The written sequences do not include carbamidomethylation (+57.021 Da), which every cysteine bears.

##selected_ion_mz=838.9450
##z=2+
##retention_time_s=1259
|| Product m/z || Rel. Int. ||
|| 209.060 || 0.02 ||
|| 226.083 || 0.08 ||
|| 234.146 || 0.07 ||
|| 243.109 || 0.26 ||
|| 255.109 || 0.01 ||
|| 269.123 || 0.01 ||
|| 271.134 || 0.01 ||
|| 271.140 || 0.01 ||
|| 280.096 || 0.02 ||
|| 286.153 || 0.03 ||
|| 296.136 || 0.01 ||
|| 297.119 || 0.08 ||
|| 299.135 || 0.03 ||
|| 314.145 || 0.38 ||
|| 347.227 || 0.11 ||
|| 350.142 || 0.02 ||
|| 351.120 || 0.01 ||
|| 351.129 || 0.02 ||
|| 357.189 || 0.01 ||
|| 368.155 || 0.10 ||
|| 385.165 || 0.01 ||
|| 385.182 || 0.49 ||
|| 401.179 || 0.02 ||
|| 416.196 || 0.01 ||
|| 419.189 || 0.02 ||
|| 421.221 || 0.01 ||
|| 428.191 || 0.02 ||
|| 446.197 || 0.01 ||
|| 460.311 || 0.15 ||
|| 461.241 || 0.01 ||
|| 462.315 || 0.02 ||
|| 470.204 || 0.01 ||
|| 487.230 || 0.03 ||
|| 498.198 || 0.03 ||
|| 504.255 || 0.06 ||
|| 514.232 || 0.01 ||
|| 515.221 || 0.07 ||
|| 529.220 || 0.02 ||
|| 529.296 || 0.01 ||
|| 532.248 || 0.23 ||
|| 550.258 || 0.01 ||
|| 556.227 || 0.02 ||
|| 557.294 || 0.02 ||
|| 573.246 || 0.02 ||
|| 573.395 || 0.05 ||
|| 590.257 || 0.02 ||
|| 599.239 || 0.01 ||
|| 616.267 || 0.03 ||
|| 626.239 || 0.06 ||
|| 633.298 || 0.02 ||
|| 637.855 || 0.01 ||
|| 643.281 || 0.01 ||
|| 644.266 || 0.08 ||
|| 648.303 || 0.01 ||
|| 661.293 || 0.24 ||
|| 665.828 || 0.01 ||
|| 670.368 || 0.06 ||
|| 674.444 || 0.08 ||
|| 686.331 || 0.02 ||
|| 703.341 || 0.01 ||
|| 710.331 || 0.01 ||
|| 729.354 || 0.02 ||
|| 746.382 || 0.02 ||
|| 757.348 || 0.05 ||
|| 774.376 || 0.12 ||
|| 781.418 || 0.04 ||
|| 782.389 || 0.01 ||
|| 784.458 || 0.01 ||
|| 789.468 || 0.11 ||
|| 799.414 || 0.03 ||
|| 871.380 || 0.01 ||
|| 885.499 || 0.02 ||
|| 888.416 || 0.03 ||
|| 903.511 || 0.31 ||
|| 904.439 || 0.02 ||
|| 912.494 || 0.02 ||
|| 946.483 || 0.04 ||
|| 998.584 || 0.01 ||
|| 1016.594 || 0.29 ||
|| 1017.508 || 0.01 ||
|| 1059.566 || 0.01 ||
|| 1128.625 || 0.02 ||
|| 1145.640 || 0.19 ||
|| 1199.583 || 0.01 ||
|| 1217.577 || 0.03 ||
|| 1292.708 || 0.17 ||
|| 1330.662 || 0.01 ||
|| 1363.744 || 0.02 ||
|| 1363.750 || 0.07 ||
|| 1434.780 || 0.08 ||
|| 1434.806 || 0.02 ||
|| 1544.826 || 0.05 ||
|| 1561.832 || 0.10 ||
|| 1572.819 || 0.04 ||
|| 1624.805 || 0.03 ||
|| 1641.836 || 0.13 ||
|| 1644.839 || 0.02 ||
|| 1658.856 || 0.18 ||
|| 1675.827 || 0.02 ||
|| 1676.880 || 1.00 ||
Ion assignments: 234.15: y2, 347.23: y3, 460.31: y4, 573.40: y5, 674.44: y6, 789.47: y7, 903.51: y8, 1016.59: y9, 1145.64: y10, 1292.71: y11, 1363.74: y12, 1434.78: y13, 243.11: b2, 314.15: b3, 385.18: b4, 532.25: b5, 661.29: b6, 774.38: b7, 888.42: b8, 1217.58: b11, 1330.66: b12, 885.50: y8-H2O, 998.58: y9-H2O, 637.86: y11-H2O^2+, 1544.83: y14-H2O, 226.08: b2-NH3, 296.14: b3-H2O, 297.12: b3-NH3, 368.16: b4-NH3, 515.22: b5-NH3, 643.28: b6-H2O, 644.27: b6-NH3, 757.35: b7-NH3, 286.15: a3, 357.19: a4, 504.26: a5, 633.30: a6, 746.38: a7, 1676.88: prec, 271.14: internal QAA, 419.19: internal AAFE, 461.24: internal AFEI
Assignment: NQAAFEINDTLLISK (very strong, 99%)
Elemental formula: C74H121N19O25
Monoisotopic mass: 1675.8781 Da
Precursor error: -1.6 ppm
Bond coverage: 12 of 14
Organism: Akkermansia muciniphila
Residues the ladder does not order: N1-Q2, S14-K15

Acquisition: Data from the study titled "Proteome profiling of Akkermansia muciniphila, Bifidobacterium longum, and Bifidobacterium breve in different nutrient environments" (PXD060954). Organism(s): Akkermansia muciniphila ATCC BAA-835. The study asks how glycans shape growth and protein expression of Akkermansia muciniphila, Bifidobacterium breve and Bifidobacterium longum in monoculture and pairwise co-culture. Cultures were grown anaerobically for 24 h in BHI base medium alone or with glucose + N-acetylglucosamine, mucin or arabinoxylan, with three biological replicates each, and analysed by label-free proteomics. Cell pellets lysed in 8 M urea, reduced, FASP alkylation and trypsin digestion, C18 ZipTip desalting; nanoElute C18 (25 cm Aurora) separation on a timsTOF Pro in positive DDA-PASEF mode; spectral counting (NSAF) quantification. Sample details: strain: ATCC BAA-835; treatment: monoculture; medium: BHI base medium; material: cell pellet; time: 24 h. Peptides were produced with trypsin as the protease. Instrument: timsTOF Pro.